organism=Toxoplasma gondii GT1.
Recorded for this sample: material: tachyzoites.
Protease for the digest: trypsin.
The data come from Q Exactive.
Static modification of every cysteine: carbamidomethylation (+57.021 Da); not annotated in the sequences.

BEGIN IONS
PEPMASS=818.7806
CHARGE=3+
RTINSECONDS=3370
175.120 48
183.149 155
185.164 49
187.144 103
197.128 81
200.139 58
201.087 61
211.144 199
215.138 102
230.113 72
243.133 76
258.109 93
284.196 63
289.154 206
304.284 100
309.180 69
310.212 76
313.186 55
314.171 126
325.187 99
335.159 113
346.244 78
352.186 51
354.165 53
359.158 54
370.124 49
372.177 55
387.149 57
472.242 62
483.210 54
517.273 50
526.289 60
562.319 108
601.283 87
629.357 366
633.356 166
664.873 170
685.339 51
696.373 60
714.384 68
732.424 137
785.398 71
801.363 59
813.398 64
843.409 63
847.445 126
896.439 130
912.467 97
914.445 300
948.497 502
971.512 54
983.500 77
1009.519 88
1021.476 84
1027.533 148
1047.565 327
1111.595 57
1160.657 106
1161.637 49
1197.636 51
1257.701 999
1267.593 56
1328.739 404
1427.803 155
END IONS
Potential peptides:
1) LTQEELEALVAPLVTDVATDAKK | 0.99
PTMs: none
Chemical formula: C108H184N26O38
Backbone bonds with an ion: 16 of 22
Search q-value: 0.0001
From protein: ATP citrate synthase (TGGT1_223840, S7UW82)
Location: 239-261
Order not shown by the fragments: L1-T2, Q3-E4, L6-E7, T19-D20, A21-K23
Ion assignments: 1257.701 -> y12, 948.497 -> y9, 1328.739 -> y13, 629.357 -> y12^2, 1047.565 -> y10, 914.445 -> b8, 211.144 -> internal PL, 664.873 -> y13^2, 633.356 -> y6, 1427.803 -> y14, 183.149 -> internal PL-28, 1027.533 -> b9, 732.424 -> y7, 896.439 -> b8-18, 314.171 -> internal LEA, 847.445 -> y8, 562.319 -> y5, 1160.657 -> y11, 187.144 -> a2, 215.138 -> b2, 325.187 -> b3-18, 258.109 -> internal QE, 1009.519 -> b9-18, 601.283 -> b5, 197.128 -> b2-18, 346.244 -> y3, 310.212 -> internal PLV, 243.133 -> internal EL, 230.113 -> internal TQ, 843.409 -> b7, 284.196 -> internal ALV, 472.242 -> b4, 201.087 -> internal EA, 526.289 -> internal PLVTD, 200.139 -> internal AK, 387.149 -> internal QEE, 1111.595 -> y21-18^2, 372.177 -> internal EEL, 359.158 -> internal TQE, 354.165 -> internal EEL-18, 1197.636 -> b11